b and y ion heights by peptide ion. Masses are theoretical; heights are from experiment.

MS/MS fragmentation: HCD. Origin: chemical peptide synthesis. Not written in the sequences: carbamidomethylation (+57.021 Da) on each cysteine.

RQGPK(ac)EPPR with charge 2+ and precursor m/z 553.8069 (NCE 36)
175.119 25 y1
272.172 4 y2
285.167 6 b2
305.177 4 b5(2+)
342.188 3 b3
369.224 100 y3
369.698 4 b6(2+)
383.216 2 y6(2+)
418.225 3 b7(2+)
439.241 3 b4
466.751 3 b8(2+)
498.267 3 y4
609.347 13 b5
738.389 90 b6
765.425 4 y6
822.447 17 y7
835.442 4 b7
932.495 6 b8
950.505 22 y8

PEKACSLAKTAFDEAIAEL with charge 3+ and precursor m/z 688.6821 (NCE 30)
132.102 31 y1
227.103 8 b2
261.145 9 y2
332.182 7 y3
355.198 6 b3
426.235 5 b4
543.784 1 b10(2+)
579.303 2 b11(2+)
586.265 3 b5
652.837 4 b12(2+)
673.297 2 b6
710.350 10 b13(2+)
774.872 17 b14(2+)
786.381 7 b7
810.390 100 b15(2+)
857.419 8 b8
866.932 21 b16(2+)
902.451 14 b17(2+)
919.472 2 y17(2+)
966.972 4 b18(2+)
985.514 3 b9
1157.598 2 b11

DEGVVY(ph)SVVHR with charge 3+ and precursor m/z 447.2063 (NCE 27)
175.119 17 y1
206.127 2 y3(2+)
245.077 35 b2
299.177 2 y5(2+)
302.098 20 b3
312.178 24 y2
401.167 4 b4
411.246 26 y3
420.692 31 y6(2+)
470.226 100 y7(2+)
510.315 9 y4
519.760 12 y8(2+)
548.271 74 y9(2+)
597.347 30 y5
840.376 38 y6
939.445 19 y7

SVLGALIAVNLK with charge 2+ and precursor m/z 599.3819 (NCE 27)
147.113 2 y1
187.108 66 b2
260.197 3 y2
300.192 15 b3
329.218 2 y6(2+)
357.213 9 b4
374.240 16 y3
385.760 2 y7(2+)
421.279 2 y8(2+)
428.250 13 b5
473.308 20 y4
506.332 20 y10(2+)
541.334 9 b6
544.345 50 y5
654.419 3 b7
657.429 73 y6
725.456 2 b8
770.513 54 y7
841.551 24 y8
898.572 100 y9
1011.656 65 y10

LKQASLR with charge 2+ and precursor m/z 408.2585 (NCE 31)
175.119 15 y1
242.186 11 b2
288.203 2 y2
351.716 22 y6(2+)
370.245 5 b3
375.235 10 y3
446.272 30 y4
574.331 100 y5
702.426 7 y6

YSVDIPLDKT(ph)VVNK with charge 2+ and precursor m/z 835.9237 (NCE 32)
147.113 12 y1
251.103 29 b2
261.156 25 y2
350.171 6 b3
360.224 14 y3
459.293 10 y4
465.198 100 b4
547.286 22 y9(2+)
578.282 13 b5
603.828 9 y10(2+)
883.428 5 y7
1093.565 81 y9
1321.676 9 y11